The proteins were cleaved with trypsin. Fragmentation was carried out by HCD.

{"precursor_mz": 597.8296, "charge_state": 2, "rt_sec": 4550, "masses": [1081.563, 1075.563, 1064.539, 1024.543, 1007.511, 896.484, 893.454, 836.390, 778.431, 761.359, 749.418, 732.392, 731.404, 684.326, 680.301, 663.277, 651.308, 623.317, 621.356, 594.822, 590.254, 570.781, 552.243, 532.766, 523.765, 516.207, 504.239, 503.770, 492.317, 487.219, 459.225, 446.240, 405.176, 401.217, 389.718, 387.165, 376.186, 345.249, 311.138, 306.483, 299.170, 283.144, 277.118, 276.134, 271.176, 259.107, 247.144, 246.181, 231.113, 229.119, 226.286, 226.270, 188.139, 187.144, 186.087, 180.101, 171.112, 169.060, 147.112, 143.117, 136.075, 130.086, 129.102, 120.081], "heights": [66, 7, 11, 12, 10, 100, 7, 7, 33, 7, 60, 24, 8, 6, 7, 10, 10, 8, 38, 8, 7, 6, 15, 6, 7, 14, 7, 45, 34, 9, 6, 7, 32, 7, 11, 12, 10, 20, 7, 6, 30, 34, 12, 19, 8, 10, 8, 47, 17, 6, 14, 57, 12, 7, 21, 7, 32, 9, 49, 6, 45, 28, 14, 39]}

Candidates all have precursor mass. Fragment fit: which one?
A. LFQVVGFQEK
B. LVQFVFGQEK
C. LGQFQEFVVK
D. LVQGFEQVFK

LGQFQEFVVK, choice C.

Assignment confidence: very strong
Fragment ions:
120.081: Imm-F
129.102: y1-H2O
130.086: y1-NH3
143.117: a2
147.112: y1
171.112: b2
186.087: int(GQ)
246.181: y2
247.144: int(FV)
259.107: int(EF-H2O)
271.176: a3
276.134: int(QF)
277.118: int(EF)
299.170: b3
345.249: y3
376.186: int(EFV)
387.165: int(FQE-H2O)
405.176: int(FQE)
446.240: b4
492.317: y4
503.770: y8-H2O^2+
552.243: int(FQEF)
621.356: y5
731.404: y6-H2O
732.392: y6-NH3
749.418: y6
896.484: y7
1007.511: y8-NH3
1024.543: y8
1064.539: y9-NH3
1081.563: y9